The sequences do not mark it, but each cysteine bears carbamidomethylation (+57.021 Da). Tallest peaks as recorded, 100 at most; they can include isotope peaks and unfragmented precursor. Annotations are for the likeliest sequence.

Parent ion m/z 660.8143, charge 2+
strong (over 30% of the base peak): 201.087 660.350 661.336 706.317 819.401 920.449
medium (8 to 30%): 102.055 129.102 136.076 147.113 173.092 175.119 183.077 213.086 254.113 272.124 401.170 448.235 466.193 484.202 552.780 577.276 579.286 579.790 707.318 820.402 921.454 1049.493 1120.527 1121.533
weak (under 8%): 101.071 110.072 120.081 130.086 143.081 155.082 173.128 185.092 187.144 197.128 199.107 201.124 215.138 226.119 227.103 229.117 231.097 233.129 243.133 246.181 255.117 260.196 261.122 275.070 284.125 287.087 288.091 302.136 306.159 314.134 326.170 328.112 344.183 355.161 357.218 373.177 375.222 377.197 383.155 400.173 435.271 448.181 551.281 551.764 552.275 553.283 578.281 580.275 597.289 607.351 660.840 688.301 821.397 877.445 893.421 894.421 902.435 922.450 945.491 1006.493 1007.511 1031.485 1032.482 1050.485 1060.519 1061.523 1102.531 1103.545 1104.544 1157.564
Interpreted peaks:
ion	m/z
y1	175.119
y2	306.159
y3	377.197
y4	448.235
y5	577.276
y6	706.317
y7	819.401
y8	920.449
y9	1049.493
y10	1120.527
b2	201.087
b3	272.124
b4	401.170
y6-H2O	688.301
y8-H2O	902.435
y9-H2O	1031.485
y10-H2O²⁺	551.764
b2-H2O	183.077
b3-H2O	254.113
b4-H2O	383.155
b5-H2O	484.202
b6-H2O	597.289
a1	102.055
a2	173.092
int(AA)	143.081
int(TL-CO)	187.144
int(TL-H2O)	197.128
int(ET-H2O)	213.086
int(TL)	215.138
int(ET)	231.097
int(LE)	243.133
int(AET-H2O)	284.125
int(AET)	302.136
int(ETL-H2O)	326.170
int(ETL)	344.183
b3-H2O isotope	255.117
y5 isotope	578.281
y6 isotope	707.318
y7 isotope	820.402
y8 isotope	921.454
y8 2nd isotope	922.450
y9-H2O isotope	1032.482
y10 isotope	1121.533
Putative peptide: EAAETLEEAAMR, probability 90%
Modified residues: none
Chemical formula: C53H89N15O22S
Monoisotopic mass: 1319.6027 Da
Matched intensity: 53%
Bond coverage: 10 of 11
Organism: Homo sapiens
Observed mass: 1319.614 Da

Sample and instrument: The sample derives from Homo sapiens. Sample conditions: run type: fraction series; strain: Hep3B; material: cells; health: hepatocellular carcinoma; method: Q Exactive, data-dependent LC-MS/MS; fraction: fraction 15. Ion dissociation was performed by HCD.